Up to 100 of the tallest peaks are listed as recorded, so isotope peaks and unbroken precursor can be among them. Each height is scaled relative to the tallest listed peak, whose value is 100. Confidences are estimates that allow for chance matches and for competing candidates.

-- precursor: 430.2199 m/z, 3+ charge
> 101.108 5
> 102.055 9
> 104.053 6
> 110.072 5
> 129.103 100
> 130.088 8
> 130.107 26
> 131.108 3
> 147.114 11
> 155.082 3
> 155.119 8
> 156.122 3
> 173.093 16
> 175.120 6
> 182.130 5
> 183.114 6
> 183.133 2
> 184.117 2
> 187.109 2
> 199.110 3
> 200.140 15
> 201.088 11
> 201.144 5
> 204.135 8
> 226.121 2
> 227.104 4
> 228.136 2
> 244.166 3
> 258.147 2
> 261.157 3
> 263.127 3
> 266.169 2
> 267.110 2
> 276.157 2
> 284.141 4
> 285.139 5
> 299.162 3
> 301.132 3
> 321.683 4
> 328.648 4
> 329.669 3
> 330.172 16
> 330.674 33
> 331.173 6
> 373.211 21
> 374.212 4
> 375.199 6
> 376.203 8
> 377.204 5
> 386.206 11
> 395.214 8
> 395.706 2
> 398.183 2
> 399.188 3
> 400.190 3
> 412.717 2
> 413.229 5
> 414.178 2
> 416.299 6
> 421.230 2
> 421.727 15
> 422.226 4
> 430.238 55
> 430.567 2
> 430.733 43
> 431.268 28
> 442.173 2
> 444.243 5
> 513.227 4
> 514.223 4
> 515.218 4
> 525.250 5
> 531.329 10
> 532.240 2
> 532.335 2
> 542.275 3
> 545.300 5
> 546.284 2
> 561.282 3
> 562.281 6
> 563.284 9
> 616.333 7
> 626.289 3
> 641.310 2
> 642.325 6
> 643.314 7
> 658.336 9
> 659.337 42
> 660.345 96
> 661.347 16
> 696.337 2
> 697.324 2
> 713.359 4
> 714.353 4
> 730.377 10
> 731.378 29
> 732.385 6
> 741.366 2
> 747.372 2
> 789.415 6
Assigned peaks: y1 = 147.114 | y2 = 276.157 | y3 = 373.211 | y3(2+) = 187.109 | y4 = 444.243 | y5 = 545.300 | y6 = 616.333 | y7 = 747.372 | b3 = 413.229 | b4 = 542.275 | y1-H2O = 129.103 | y1-NH3 = 130.088 | y2-H2O = 258.147 | b4-NH3 = 525.250 | b4-NH3(2+) = 263.127 | b5-NH3(2+) = 328.648 | a1 = 101.108 | E immonium = 102.055 | M immonium = 104.053 | H immonium = 110.072 | y1-H2O isotope = 130.107 | y3 isotope = 374.212
Best hit: KFHEMATAPEK
Estimated confidence: 0.99
Alternative assignments: nothing close
Modified residues: none
Chemical formula: C57H89N15O17S
Mass error: +7.5 ppm
Explained intensity: 26%
Source protein: Nif-specific regulatory protein (DEACI_1610, A0A8S0VYX0)
Protein positions: 397-407
Residues the ladder does not order: K1-H3

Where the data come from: Sample source (organism): Acididesulfobacillus acetoxydans. Sample conditions: strain: DSM 29876; material: cells; medium: anoxic basal medium with glycerol and yeast extract; time: mid-exponential phase; treatment: nitrate as electron acceptor (20 mM nitrate). Digestion: trypsin. Mass spectrometer: Orbitrap Exploris 480. Fragmentation method: HCD.